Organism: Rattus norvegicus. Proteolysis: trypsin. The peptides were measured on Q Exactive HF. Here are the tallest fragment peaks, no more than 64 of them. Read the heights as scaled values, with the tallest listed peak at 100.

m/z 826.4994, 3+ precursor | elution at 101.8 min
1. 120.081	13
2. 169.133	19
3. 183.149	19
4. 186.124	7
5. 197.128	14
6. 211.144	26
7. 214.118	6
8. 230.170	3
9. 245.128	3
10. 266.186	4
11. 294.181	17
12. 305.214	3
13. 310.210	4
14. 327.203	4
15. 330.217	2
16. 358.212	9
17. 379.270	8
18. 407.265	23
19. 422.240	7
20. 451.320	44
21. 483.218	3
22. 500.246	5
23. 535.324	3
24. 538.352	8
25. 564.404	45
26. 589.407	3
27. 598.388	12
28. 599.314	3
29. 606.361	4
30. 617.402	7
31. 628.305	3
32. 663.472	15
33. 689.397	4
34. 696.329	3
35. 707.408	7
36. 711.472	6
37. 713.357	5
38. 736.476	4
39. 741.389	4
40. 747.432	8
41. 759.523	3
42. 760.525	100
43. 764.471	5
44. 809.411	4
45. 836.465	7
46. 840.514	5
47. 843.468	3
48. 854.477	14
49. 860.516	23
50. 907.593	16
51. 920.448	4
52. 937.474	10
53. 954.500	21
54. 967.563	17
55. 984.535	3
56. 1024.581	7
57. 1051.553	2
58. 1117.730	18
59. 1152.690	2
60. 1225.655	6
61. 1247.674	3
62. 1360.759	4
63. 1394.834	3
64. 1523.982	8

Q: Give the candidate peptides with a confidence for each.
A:
* NVLSGQNLQPPVIPLFPVIK[TMTpro] - 0.99

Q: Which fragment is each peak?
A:
760.53: y4
564.40: y2
451.32: y1
211.14: internal-IP
407.27: internal-PPVI
954.50: b9
183.15: internal-IP-CO
169.13: internal-PV-CO
1117.73: y7
294.18: internal-PPV
907.59: y5
663.47: y3
197.13: internal-PV
120.08: imm F
937.47: b9-NH3
358.21: internal-PLF
1523.98: y11
186.12: a2
617.40: internal-PPVIPL
422.24: internal-QPPV
214.12: b2
713.36: b7
327.20: b3
310.21: internal-PVI
1360.76: b13
809.41: b8-NH3
1247.67: b12
696.33: b7-NH3
599.31: b6
305.21: intact tag
245.13: internal-FP
1051.55: b10